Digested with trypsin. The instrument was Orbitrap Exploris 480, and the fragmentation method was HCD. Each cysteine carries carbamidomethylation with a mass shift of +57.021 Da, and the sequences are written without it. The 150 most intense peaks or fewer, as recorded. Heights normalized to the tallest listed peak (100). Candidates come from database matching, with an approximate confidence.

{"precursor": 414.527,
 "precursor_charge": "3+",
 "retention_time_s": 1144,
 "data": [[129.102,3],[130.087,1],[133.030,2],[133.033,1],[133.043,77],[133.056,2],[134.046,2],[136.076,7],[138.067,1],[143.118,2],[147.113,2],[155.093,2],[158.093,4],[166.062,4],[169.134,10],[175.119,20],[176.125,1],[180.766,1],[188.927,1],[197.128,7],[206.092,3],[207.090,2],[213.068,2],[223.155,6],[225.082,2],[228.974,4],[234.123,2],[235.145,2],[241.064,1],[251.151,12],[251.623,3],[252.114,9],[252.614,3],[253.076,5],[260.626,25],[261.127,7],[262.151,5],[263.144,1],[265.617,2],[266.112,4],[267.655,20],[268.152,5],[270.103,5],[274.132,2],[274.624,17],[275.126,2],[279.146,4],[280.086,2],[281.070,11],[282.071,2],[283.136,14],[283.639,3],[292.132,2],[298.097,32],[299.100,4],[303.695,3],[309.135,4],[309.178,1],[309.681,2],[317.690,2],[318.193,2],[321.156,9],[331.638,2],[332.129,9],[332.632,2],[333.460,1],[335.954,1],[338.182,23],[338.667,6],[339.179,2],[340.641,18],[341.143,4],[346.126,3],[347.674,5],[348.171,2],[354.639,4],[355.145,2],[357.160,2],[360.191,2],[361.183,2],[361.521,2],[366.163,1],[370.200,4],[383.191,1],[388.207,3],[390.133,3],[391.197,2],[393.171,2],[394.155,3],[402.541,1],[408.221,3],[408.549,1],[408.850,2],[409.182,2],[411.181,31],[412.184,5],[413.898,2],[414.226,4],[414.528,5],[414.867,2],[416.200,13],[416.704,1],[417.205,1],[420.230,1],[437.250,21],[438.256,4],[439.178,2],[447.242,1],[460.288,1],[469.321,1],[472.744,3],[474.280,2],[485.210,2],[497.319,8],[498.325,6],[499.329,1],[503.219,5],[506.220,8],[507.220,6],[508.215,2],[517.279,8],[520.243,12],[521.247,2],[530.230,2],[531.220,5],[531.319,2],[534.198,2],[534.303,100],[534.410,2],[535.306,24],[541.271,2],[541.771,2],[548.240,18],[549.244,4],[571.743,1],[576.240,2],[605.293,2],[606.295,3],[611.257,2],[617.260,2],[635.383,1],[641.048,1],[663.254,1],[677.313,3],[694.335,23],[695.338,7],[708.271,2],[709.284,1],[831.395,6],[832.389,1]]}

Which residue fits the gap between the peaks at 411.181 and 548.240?
Between the peaks lies a gap of 137.059, matching histidine (H), for which the residue mass is 137.059.

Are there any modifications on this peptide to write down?
Nope.

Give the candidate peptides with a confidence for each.
CHLHCPVYR 99%

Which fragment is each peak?
175.119 (y1) | 338.182 (y2) | 437.250 (y3) | 534.303 (y4) | 267.655 (y4^2) | 694.335 (y5) | 347.674 (y5^2) | 831.395 (y6) | 416.200 (y6^2) | 472.744 (y7^2) | 541.271 (y8^2) | 361.183 (y8^3) | 298.097 (b2) | 411.181 (b3) | 206.092 (b3^2) | 548.240 (b4) | 274.624 (b4^2) | 708.271 (b5) | 354.639 (b5^2) | 158.093 (y1-17) | 321.156 (y2-17) | 517.279 (y4-17) | 677.313 (y5-17) | 280.086 (b2-18) | 393.171 (b3-18) | 530.230 (b4-18) | 265.617 (b4-18^2) | 133.043 (a1) | 270.103 (a2) | 383.191 (a3) | 520.243 (a4) | 408.850 (prec-17^3) | 414.528 (prec^3) | 169.134 (internal-PV-28) | 197.128 (internal-PV) | 223.155 (internal-HL-28) | 251.151 (internal-HL) | 357.160 (internal-CPV) | 360.191 (internal-PVY) | 388.207 (internal-HLH) | 136.076 (Y immonium) | 134.046 (a1 iso1) | 275.126 (b4^2 iso1) | 299.100 (b2 iso1) | 355.145 (b5^2 iso1) | 361.521 (y8^3 iso1) | 409.182 (prec-17^3 iso1) | 412.184 (b3 iso1) | 416.704 (y6^2 iso1) | 417.205 (y6^2 iso2) | 438.256 (y3 iso1) | 521.247 (a4 iso1) | 535.306 (y4 iso1) | 541.771 (y8^2 iso1) | 549.244 (b4 iso1) | 695.338 (y5 iso1)